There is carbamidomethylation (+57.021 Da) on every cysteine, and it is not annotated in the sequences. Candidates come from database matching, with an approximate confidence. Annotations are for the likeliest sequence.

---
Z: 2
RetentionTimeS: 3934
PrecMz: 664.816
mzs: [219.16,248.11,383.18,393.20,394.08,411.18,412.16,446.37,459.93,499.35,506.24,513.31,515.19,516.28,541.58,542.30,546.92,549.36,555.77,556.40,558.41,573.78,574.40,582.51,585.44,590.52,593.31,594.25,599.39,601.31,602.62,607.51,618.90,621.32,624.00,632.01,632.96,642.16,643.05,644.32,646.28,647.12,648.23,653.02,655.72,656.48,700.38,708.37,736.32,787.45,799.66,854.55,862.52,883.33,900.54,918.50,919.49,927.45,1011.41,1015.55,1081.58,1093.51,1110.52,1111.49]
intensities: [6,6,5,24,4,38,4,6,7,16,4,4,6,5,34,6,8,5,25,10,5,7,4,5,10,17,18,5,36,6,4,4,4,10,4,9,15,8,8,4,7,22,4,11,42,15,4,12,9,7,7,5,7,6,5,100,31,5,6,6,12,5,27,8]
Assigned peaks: y2 = 219.16; y4 = 446.37; y5 = 593.31; y6 = 708.37; y8 = 918.50; y8(2+) = 459.93; y9 = 1081.58; y9(2+) = 541.58; b2 = 248.11; b3 = 411.18; b5 = 621.32; b6 = 736.32; b7 = 883.33; b8 = 1011.41; b9 = 1110.52; b9(2+) = 555.77; b10(2+) = 599.39; y8-18 = 900.54; b3-18 = 393.20; b9-17 = 1093.51; a3 = 383.18; precursor-18(2+) = 655.72; b3+i = 412.16; y5+i = 594.25; y8+i = 919.49; b9+i = 1111.49
Potential peptides: {"CSYPLDM(ox)KVSL": 0.99}
Chemical formula: C57H93N13O19S2 | Monoisotopic mass: 1327.6152 Da | Explained intensity: 63% | Bonds covered: 8 of 10 | Organism: Homo sapiens | Neutral mass: 1327.617 Da | Residues the ladder does not order: C1-S2, P4-L5

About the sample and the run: Origin (species): Homo sapiens. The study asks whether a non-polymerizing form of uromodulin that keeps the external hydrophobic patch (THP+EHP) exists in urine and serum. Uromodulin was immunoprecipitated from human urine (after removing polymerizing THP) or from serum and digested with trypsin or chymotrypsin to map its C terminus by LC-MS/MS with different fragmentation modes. The peptides result from digestion with chymotrypsin. The experiment used CID for fragmentation. Fragment m/z values are accurate only to about 0.5.